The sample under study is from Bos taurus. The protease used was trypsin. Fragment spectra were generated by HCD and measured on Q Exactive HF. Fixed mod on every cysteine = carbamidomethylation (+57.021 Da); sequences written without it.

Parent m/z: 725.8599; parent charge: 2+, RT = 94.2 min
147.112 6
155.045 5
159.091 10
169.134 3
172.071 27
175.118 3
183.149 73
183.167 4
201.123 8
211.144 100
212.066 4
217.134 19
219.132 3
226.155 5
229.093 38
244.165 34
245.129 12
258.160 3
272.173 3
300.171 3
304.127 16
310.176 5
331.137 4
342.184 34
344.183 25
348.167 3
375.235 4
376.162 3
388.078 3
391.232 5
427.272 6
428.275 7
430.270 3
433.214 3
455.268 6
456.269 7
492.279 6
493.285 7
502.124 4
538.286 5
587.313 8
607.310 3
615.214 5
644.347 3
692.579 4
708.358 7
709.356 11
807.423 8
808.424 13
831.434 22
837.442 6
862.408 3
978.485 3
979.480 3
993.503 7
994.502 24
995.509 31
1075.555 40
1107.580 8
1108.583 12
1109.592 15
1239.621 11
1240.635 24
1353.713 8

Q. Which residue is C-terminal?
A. R, that is, arginine.

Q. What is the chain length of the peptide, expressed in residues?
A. Residue count: 13.

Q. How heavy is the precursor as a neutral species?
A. 1449.705 Da, from (m/z − 1.00728) × 2.

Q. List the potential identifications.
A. NGGFPFPFPDISR - confident

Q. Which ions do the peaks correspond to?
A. b2-NH3 155.045; b2 172.071; y1 175.118; b3-NH3 212.066; b3 229.093; a4 348.167; y3 375.235; b4 376.162; y9(2+) 538.286; y5 587.313; y7 831.434; y9 1075.555

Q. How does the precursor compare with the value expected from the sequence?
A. Theory gives m/z 725.8593; the error is then +0.8 ppm.

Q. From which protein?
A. Transforming growth factor beta receptor type 3 (TGFBR3, A0A3Q1M0W4), residues 410 to 422.